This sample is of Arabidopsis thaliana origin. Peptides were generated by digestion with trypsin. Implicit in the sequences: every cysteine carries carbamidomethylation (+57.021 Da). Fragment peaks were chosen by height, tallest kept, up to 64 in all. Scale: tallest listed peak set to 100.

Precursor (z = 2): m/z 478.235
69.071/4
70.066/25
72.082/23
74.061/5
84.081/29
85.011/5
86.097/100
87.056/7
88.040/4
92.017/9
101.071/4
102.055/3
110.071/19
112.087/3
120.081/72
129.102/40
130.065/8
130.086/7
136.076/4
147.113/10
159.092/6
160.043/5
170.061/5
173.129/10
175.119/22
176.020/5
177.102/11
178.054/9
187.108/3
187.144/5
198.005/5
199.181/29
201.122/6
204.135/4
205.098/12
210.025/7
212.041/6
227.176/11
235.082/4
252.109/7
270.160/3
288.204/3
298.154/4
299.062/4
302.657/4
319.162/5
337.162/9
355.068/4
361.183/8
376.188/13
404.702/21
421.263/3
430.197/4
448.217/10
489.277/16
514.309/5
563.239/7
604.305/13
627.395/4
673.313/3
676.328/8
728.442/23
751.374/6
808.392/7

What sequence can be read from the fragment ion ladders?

The precursor ion at m/z 478.235 carries charge 2+, so its neutral mass is 954.455 Da.

The y ladder begins at 19.018 (water plus a proton) and is read from the C-terminus:
y1 175.119: +156.101 = R
y? 361.183: +186.064 = a gap that could be W, or A + D, or E + G
y? 489.277: +128.094 = K
y? 604.305: +115.028 = D
y? 751.374: +147.069 = F
y? 808.392: +57.018 = G
Taking the last y ion from MH+ leaves 147.07 = F

That gives FGFDK[186.064 Da]R; these steps do not settle the rest.

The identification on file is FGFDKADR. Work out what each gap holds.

186.064: AD, 186.064 by calculation
Peptide mass: 954.456 Da (calculated).

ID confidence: 99%
Peaks accounted for:
84.081,Imm-K-NH3
88.040,Imm-D
112.087,Imm-R-NH3
120.081,Imm-F
175.119,y(1)+
177.102,a(2)+
205.098,b(2)+
302.657,y(5)++
361.183,y(3)+
376.188,y(6)++
404.702,y(7)++
448.217,int GFDK
489.277,y(4)+
604.305,y(5)+
751.374,y(6)+
808.392,y(7)+